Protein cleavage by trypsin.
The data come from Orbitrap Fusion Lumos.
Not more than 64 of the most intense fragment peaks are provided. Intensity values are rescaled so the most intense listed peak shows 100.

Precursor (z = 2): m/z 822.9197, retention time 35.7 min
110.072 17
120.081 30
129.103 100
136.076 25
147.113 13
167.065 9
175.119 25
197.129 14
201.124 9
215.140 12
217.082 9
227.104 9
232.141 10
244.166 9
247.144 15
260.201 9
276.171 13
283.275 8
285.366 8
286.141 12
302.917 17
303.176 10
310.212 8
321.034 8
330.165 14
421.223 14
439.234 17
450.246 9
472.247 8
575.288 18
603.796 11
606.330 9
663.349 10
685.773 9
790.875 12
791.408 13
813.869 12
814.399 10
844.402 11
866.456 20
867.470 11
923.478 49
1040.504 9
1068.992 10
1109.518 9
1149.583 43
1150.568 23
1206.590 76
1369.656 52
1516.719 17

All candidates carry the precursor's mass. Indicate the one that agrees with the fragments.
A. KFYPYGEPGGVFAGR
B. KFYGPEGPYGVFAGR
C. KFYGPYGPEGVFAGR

B.

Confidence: firm, 99%
Peak labels: imm. F = 120.081 | imm. Y = 136.076 | y1 = 175.119 | internal PE = 227.104 | y2 = 232.141 | internal VF = 247.144 | b2 = 276.171 | y3 = 303.176 | b3-H2O = 421.223 | b3 = 439.234 | y4 = 450.246 | y11²⁺ = 575.288 | y12²⁺ = 603.796 | y6 = 606.330 | parent-NH3²⁺ = 814.399 | y8 = 866.456 | y9 = 923.478 | y11 = 1149.583 | y12 = 1206.590 | y13 = 1369.656 | y14 = 1516.719